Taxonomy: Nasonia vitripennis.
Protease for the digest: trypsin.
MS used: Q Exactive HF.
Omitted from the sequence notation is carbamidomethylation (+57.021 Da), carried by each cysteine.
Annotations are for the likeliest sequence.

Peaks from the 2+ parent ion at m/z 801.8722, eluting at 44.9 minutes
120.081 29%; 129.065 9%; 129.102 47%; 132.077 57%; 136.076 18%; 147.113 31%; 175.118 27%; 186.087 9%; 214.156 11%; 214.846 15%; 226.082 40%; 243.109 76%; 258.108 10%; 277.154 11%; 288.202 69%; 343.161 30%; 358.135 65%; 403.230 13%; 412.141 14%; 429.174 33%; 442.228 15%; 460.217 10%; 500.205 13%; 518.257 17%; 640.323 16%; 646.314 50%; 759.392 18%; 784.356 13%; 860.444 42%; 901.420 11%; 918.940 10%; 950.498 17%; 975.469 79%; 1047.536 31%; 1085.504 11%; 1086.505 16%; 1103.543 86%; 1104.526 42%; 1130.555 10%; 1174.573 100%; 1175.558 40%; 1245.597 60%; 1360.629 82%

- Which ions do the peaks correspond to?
  y1 +R (175.118), y2 +L (288.202), y3 +D (403.230), y4 +D (518.257), y5 +Q (646.314), y6 +L (759.392), y7 +T (860.444), y8 +D (975.469), y9 +Q (1103.543), y10 +A (1174.573), y11 +A (1245.597), y12 +D (1360.629), b2 +NQ (243.109), b3 +D (358.135), b4 +A (429.174), b5 +A (500.205), b10 (1085.504), y9-NH3 (1086.505), b2-NH3 (226.082), b4-NH3 (412.141), DAA internal (258.108)

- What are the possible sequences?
  NQDAAQDTLQDDLR
Posterior probability: 0.99

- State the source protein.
  J domain-containing protein (100117252, A0A7M7TCG5), residues 55 to 68.